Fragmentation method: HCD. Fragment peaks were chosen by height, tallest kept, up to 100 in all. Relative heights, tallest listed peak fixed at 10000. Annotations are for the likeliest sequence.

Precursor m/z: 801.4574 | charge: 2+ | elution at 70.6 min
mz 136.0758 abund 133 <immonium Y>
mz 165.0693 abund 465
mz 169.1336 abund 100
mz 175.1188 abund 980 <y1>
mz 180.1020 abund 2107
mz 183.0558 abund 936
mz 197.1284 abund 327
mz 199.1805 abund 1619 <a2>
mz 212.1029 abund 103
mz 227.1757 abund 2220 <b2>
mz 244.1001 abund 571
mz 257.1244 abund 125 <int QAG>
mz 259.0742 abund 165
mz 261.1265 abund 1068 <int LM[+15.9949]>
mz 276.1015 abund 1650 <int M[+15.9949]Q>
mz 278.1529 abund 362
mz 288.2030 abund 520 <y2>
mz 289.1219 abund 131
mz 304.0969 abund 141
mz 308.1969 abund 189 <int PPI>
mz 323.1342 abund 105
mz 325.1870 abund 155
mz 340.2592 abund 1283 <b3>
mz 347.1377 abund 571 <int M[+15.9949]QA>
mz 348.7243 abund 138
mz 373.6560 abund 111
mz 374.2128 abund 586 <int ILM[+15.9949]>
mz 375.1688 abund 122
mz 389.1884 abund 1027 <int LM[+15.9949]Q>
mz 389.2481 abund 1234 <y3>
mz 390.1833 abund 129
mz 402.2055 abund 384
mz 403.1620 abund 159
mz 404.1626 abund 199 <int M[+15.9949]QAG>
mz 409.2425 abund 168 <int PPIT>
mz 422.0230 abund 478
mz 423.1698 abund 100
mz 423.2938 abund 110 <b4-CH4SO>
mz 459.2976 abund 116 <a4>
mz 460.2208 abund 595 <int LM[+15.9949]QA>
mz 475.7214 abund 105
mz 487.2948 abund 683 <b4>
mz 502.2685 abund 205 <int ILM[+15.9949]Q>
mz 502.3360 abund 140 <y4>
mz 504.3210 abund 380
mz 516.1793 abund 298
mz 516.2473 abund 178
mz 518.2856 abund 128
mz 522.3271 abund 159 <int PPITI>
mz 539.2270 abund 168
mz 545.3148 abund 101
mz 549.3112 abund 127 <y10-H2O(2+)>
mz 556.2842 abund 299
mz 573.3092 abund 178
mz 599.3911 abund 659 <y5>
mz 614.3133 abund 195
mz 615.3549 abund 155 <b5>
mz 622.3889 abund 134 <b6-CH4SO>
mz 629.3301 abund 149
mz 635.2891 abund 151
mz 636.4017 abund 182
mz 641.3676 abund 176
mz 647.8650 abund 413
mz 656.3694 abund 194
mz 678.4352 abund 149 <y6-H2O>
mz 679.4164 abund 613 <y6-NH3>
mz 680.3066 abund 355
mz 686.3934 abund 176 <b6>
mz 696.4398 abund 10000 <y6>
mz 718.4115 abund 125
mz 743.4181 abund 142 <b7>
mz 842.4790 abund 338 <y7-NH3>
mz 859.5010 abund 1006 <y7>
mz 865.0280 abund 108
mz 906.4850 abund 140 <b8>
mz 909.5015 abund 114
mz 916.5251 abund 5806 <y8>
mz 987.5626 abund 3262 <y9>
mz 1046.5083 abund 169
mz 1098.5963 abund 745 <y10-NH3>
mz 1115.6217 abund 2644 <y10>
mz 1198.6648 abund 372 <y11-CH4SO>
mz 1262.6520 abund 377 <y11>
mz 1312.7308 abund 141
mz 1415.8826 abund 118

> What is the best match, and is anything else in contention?
  LILM[+15.9949]QAGYPPITIR (99%)

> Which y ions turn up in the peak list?
y1, y2, y3, y4, y5, y6, y7, y8, y9, y10 and y11.

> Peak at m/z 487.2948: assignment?
Identity of m/z 487.2948: b4 - the first 4 residues (LILM), charge 1+.

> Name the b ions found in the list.
b2, b3, b4, b5, b6, b7 and b8.